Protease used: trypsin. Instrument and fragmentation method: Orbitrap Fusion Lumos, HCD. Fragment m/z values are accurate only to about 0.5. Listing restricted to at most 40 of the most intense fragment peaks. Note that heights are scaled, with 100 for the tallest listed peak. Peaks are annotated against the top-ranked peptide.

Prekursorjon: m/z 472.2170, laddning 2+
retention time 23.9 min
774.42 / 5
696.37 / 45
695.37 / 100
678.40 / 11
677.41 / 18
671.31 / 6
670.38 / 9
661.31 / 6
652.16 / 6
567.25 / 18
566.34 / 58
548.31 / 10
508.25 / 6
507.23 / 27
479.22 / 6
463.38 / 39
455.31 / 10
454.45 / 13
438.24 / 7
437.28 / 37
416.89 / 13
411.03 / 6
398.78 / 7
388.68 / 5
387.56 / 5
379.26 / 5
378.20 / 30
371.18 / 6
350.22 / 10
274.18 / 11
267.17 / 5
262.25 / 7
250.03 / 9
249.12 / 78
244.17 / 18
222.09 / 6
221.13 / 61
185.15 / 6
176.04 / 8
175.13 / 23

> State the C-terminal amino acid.
Arginine (R)

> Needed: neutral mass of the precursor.
By the relation M = (m/z − 1.00728) × 2, M is 942.419 Da.

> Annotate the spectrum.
{"y1": 175.13, "y2": 274.18, "y3": 437.28, "y4": 566.34, "y5": 695.37, "y6++": 416.89, "b2": 249.12, "b3": 378.20, "b4": 507.23, "b5": 670.38, "y4-H2O": 548.31, "y5-H2O": 677.41, "a2": 221.13, "a3": 350.22, "a4": 479.22, "prec-H2O++": 463.38, "b3 13C": 379.26, "y3 13C": 438.24, "b4 13C": 508.25, "y4 13C": 567.25, "y5 13C": 696.37}

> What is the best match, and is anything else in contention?
[-17.0265]-QHEEYVR (prob. 0.99)

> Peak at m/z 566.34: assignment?
m/z 566.34, ion y4, the last 4 residues (EYVR), charge 1+.